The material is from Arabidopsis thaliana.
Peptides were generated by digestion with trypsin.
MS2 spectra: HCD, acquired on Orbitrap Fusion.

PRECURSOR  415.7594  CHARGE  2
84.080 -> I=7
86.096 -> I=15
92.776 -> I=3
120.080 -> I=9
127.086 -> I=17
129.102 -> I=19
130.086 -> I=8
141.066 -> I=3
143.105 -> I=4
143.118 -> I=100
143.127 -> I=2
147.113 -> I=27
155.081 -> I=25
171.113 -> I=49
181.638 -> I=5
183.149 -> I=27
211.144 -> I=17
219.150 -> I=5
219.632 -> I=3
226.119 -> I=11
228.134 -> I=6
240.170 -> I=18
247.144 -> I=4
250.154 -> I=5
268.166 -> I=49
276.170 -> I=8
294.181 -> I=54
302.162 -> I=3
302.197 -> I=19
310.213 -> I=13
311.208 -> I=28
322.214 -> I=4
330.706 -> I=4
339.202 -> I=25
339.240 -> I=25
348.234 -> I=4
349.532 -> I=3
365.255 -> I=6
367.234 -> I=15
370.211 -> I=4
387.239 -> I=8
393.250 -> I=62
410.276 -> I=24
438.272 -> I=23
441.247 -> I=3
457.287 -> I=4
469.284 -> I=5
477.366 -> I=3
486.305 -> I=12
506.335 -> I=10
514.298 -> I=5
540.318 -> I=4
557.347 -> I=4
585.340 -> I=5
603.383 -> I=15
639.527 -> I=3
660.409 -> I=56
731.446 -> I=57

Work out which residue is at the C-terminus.
Lysine [K].

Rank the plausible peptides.
VAGPIVFK, probability 0.99

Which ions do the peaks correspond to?
- immonium K-NH3, 84.080
- immonium L/I, 86.096
- immonium F, 120.080
- int. GP-CO, 127.086
- y1-H2O, 129.102
- y1-NH3, 130.086
- a2, 143.118
- y1, 147.113
- int. GP, 155.081
- b2, 171.113
- int. PI-CO, 183.149
- int. PI, 211.144
- int. VF-CO, 219.150
- int. AGP, 226.119
- b3, 228.134
- int. VF, 247.144
- int. GPI, 268.166
- y2-H2O, 276.170
- y2, 294.181
- y5++, 302.197
- int. PIV, 310.213
- y6++, 330.706
- int. AGPI, 339.202
- int. GPIV, 367.234
- y3, 393.250
- a5, 410.276
- b5, 438.272
- y4, 506.335
- y5, 603.383
- y6, 660.409
- y7, 731.446

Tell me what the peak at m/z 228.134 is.
Ion: b3. m/z: 228.134. Corresponds to the first 3 residues (VAG), charge 1+.